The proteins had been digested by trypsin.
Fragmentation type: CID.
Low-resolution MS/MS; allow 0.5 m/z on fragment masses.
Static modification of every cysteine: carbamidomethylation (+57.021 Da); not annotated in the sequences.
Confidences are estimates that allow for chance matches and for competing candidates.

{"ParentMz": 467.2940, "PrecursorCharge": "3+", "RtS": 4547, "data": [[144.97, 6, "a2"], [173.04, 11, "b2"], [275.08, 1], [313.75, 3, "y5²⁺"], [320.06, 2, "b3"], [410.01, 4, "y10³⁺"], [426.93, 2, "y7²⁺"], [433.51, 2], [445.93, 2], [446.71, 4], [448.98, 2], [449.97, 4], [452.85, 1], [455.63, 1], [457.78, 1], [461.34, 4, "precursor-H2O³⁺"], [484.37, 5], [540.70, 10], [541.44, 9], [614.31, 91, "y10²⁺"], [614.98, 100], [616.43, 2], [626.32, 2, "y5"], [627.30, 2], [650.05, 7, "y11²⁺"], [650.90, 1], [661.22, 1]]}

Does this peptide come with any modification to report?
None to report.

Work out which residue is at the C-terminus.
That is lysine (K).

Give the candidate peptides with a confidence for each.
#1 TAFLDLLPLIRK (very strong)